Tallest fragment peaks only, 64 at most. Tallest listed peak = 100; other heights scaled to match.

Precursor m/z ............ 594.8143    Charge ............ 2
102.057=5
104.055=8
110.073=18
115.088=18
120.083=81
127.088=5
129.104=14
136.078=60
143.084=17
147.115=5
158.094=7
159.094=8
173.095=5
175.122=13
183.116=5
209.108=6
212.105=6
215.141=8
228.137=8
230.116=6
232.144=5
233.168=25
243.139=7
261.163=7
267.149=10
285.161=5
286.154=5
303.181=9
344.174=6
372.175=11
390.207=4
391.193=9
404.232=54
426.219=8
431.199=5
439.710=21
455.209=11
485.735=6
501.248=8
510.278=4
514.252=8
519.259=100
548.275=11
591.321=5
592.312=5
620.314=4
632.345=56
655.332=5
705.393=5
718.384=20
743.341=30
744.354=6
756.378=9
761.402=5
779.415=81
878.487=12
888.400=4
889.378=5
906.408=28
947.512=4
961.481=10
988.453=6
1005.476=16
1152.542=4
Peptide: LNGWGISANEK
Probability correct: 90%
Calculated monoisotopic mass: 1187.5935 Da; Error: +17.3 ppm; Bonds covered: 6 of 10; Observed mass: 1187.614 Da; Order not shown by the fragments: L1-N2, G5-I6, S7-A8, N9-E10
Peaks accounted for:
- imm(E), 102.057
- y1-H2O, 129.104
- y1, 147.115
- imm(W), 159.094
- b2, 228.137
- b3-H2O, 267.149
- b3, 285.161
- y3, 390.207
- y5, 548.275
- y7, 718.384
- y9, 961.481

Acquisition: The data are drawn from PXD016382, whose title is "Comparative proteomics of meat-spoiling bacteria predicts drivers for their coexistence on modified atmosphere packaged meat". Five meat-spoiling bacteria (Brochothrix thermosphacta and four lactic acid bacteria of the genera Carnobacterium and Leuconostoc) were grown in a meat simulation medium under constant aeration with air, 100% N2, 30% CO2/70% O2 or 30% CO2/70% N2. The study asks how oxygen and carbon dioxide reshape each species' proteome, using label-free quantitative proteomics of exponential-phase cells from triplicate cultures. Conditions of this sample: material: bacterial cells; medium: meat simulation medium; time: exponential growth phase. The sample was digested using trypsin. Instrument used: Q Exactive HF-X. Fragmentation used: HCD.